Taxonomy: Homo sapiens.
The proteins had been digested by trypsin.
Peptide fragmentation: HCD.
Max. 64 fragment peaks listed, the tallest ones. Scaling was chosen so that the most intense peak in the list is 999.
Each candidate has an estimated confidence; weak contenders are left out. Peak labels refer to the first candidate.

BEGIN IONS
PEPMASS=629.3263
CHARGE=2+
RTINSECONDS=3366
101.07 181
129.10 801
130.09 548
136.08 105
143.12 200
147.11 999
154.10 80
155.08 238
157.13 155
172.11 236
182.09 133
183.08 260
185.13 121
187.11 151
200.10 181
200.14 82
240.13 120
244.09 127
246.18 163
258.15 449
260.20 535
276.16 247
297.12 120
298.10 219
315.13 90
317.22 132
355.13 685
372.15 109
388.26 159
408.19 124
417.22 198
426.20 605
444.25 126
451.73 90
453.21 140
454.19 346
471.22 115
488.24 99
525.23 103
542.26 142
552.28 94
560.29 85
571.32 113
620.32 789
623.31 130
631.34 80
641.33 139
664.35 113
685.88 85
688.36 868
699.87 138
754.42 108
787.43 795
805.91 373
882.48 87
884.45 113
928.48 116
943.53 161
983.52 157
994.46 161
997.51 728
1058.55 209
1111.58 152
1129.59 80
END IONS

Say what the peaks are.
101.07: a1
129.10: y1-H2O
130.09: y1-NH3
147.11: y1
172.11: a2
182.09: b2-H2O
183.08: b2-NH3
200.10: b2
244.09: internal-NE
246.18: y2
297.12: b3-H2O
298.10: b3-NH3
315.13: b3
317.22: y3
355.13: b4-NH3
372.15: b4
388.26: y4
453.21: b5-H2O
454.19: b5-NH3
471.22: b5
552.28: b6-H2O
620.32: precursor-H2O^2+
631.34: y6
688.36: y7
787.43: y8
943.53: y10
994.46: b11-H2O
1058.55: y11
1111.58: y12-H2O
1129.59: y12

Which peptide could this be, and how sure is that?
1) QAN(deam)GVVGNEAAVK [0.99]

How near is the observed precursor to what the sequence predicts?
The calculated m/z equals 629.3253; accordingly, the error equals +1.6 ppm.